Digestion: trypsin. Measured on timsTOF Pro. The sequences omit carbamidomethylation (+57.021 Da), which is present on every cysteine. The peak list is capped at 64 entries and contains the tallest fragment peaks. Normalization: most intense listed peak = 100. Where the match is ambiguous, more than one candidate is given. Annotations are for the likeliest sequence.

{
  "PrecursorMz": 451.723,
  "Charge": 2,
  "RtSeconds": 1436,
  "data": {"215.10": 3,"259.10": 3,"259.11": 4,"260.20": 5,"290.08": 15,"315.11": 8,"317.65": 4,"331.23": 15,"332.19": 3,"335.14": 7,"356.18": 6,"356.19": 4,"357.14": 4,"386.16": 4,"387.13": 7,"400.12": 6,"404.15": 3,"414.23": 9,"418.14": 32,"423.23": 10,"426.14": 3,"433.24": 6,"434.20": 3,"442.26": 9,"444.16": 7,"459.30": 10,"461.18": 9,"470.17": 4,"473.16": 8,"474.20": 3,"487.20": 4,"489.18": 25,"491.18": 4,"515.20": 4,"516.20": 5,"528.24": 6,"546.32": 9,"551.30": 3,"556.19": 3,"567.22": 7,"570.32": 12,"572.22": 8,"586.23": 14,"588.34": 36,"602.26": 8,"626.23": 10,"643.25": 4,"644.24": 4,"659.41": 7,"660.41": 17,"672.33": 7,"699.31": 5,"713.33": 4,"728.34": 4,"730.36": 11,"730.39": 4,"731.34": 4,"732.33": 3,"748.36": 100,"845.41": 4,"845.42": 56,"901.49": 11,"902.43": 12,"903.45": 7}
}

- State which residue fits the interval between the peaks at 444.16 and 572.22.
  Subtraction gives 128.06, which matches the residue mass of glutamine (Q) (128.06).

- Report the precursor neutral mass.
  The neutral mass is 901.431 Da, from (m/z − 1.00728) × 2.

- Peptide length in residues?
  It contains 8 residues.

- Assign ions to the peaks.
  260.20  y2
331.23  y3
459.30  y4
588.34  y5
748.36  y6
845.42  y7
315.11  b3
444.16  b4
572.22  b5
643.25  b6
442.26  y4-NH3
570.32  y5-H2O
730.36  y6-H2O
731.34  y6-NH3
426.14  b4-H2O
626.23  b6-NH3
387.13  int. PCE
418.14  int. CEQ
489.18  int. CEQA
515.20  int. PCEQ
586.23  int. PCEQA
699.31  int. PCEQAL

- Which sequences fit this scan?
  GPCEQALK - very strong

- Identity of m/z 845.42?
  The peak at m/z 845.42 is assigned to y7, which represents the last 7 residues (PCEQALK), charge 1+.

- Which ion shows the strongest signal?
  Ion: y6. m/z: 748.36. Corresponds to the last 6 residues (CEQALK), charge 1+.

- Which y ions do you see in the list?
  y2, y3, y4, y5, y6 and y7.